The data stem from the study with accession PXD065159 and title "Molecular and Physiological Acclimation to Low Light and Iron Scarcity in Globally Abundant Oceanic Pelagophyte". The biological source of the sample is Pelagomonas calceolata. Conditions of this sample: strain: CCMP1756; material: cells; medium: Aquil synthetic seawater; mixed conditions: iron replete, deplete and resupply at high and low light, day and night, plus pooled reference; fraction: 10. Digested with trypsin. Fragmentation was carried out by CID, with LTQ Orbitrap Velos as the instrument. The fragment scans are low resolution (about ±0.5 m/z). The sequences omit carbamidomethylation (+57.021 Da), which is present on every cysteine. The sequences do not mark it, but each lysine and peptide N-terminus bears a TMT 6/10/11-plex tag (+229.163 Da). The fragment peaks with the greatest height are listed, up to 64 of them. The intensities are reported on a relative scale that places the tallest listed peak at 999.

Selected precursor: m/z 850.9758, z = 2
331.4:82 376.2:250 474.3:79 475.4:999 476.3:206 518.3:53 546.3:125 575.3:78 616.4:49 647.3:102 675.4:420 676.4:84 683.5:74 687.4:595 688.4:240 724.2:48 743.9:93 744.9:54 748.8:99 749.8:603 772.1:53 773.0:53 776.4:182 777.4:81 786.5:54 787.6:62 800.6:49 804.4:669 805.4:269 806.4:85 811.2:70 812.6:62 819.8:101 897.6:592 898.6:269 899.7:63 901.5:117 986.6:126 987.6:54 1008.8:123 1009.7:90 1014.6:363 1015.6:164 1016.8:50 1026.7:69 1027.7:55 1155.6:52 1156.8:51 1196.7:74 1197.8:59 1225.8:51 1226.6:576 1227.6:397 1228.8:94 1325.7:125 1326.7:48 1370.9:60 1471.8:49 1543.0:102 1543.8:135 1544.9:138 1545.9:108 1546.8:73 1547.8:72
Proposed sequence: TSQEEPLPDVK (99%)
Molecular formula: C69[13C]8H127N15[15N]2O25; Monoisotopic mass: 1699.9398 Da; Mass error: -1.6 ppm; Explained intensity: 70%; Backbone bonds with an ion: 8 of 10; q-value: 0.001
What each peak is:
  331.4 b1
  376.2 y1
  475.4 y2
  476.3 y2 iso1
  518.3 a3
  546.3 b3
  647.3 a4
  675.4 b4
  676.4 b4 iso1
  687.4 y4
  688.4 y4 iso1
  776.4 a5
  786.5 b5-H2O
  800.6 y5
  804.4 b5
  805.4 b5 iso1
  897.6 y6
  898.6 y6 iso1
  901.5 b6
  986.6 a7
  1014.6 b7
  1015.6 b7 iso1
  1026.7 y7
  1027.7 y7 iso1
  1155.6 y8
  1226.6 b9
  1227.6 b9 iso1
  1325.7 b10
  1326.7 b10 iso1
  1370.9 y10